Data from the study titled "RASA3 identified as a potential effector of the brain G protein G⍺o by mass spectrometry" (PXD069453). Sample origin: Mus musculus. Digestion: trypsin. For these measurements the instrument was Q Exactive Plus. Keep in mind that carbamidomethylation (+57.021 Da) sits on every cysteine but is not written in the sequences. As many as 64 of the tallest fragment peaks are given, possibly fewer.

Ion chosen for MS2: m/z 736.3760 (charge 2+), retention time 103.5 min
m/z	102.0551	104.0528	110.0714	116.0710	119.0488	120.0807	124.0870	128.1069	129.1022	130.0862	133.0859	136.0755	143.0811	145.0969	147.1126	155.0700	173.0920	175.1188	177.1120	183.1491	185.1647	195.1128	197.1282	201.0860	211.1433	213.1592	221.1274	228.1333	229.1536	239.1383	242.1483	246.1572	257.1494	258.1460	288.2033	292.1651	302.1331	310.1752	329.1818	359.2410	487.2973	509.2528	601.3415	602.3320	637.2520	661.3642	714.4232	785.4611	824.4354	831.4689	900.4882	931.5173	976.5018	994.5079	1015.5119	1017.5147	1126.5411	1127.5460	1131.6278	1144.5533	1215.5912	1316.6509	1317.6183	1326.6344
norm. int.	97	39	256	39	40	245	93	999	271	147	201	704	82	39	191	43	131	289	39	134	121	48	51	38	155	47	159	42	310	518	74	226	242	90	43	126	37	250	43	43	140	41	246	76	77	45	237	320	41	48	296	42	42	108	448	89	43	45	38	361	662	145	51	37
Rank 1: [+42.0106]-LTAEDDALNQIAR
How sure: strong
Modified residues: acetylation on the N-terminus; Calculated mass: 1470.7314 Da; Source protein: Leucine rich repeat (in FLII) interacting protein 1 (Lrrfip1, A0A087WNU6); Residues: 19-31; Observed mass: 1470.737 Da
Interpreted peaks:
175.1188,y1 +R
246.1572,y2 +A
359.2410,y3 +I
487.2973,y4 +Q
601.3415,y5 +N
714.4232,y6 +L
785.4611,y7 +A
900.4882,y8 +D
1015.5119,y9 +D
1144.5533,y10 +E
1215.5912,y11 +A
1316.6509,y12 +T
257.1494,b2 +[+42.0106]-LT
1126.5411,y10-H2O
239.1383,b2-H2O
310.1752,b3-H2O
128.1069,a1
229.1536,a2
145.0969,TA-CO internal
173.0920,TA internal
201.0860,AE internal
228.1333,LN internal
242.1483,QI internal
302.1331,TAE internal
102.0551,immonium E
1127.5460,y10-H2O M+1